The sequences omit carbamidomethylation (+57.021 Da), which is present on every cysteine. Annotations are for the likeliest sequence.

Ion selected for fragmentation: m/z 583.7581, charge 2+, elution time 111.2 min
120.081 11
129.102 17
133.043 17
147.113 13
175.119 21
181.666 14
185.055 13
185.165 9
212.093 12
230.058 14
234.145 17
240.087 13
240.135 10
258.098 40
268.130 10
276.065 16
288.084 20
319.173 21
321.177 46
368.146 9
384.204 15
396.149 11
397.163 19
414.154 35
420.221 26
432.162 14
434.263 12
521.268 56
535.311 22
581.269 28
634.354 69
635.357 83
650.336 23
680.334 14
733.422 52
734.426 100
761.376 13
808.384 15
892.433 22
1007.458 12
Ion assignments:
ion	m/z
y1 +R	175.12
y3 +GS	319.17
y5 +FD	581.27
y6 +V	680.33
b3 +DDG	288.08
immonium F	120.08
Likeliest peptide: DDGAQVFDGSR
Chance of being right: 90%
Molecular formula: C47H71N15O20 | Calculated mass: 1165.5000 Da | Matched intensity: 12% | Protein match: Beta-phosphoglucomutase (Rv3400, P9WKZ7) | Location: 128-138 | Protein's organism: Mycobacterium tuberculosis | Observed mass: 1165.502 Da | Order taken from the database: D1-G3, A4-Q5, F7-D8, G9-S10

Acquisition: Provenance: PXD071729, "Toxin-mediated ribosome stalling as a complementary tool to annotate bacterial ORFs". The sample was prepared from Mycobacterium tuberculosis H37Rv. Proteins were digested with trypsin. The spectra were recorded on Orbitrap Eclipse.